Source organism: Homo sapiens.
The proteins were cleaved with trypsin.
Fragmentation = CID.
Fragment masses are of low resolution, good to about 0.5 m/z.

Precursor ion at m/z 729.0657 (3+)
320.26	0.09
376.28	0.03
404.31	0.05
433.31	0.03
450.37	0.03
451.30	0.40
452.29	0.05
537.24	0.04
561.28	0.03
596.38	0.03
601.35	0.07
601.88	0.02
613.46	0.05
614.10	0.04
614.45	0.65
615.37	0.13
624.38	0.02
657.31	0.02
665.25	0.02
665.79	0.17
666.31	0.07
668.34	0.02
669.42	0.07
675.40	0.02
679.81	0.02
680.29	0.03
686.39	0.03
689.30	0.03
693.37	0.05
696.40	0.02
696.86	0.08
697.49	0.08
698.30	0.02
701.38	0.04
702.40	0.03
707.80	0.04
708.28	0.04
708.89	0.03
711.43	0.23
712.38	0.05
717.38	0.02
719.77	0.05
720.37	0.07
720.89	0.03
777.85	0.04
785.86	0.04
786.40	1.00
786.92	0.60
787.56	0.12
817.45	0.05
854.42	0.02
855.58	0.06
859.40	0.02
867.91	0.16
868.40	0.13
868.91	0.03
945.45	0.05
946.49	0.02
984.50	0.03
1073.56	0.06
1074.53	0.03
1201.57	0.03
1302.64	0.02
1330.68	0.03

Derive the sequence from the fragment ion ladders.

The uncharged mass of the precursor at m/z 729.0657 (3+) is 2184.175 Da.

y ladder, starting at 19.018 for water plus a proton, read from the C-terminus:
y1 451.30: +432.28 = K(+304.21)
y2 614.45: +163.15 = Y
y4 855.58: +241.13 = a mass that would fit L/I + Q
y5 984.50: +128.92 = E
Remaining mass between the last y ion and MH+: 1200.68 = a gap (residues unknown)

Stepping through the b ions from the N-terminus, beginning from a proton (1.007):
b2 561.28: +560.27 = a gap consistent with Q + Q, after taking off the terminal +304.21
b3 689.30: +128.02 = Q
b4 817.45: +128.15 = Q
b5 945.45: +128.00 = Q
b6 1073.56: +128.11 = Q
b7 1201.57: +128.01 = Q
b8 1330.68: +129.11 = E

These singly charged ions give only part of the sequence: <gap 560.27>QQQQQE<gap 241.13>YK[TMTpro].

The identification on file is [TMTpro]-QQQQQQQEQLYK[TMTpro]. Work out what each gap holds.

- [TMTpro]-QQ: calculated 560.324, observed 560.27
- QL: calculated 241.143, observed 241.13
Peptide mass: 2184.178 Da (calculated).

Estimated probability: 0.99
Matched peaks:
786.40 b10²⁺
614.45 y2
451.30 y1
665.79 b8²⁺
867.91 b11²⁺ or y11-H2O²⁺
615.37 y2 iso1
601.35 b7²⁺
1073.56 b6
855.58 y4
817.45 b4
452.29 y1 iso1
945.45 b5
537.24 b6²⁺
689.30 b3
1330.68 b8
561.28 b2
984.50 y5
1201.57 b7
596.38 y2-H2O
1074.53 b6 iso1
946.49 b5 iso1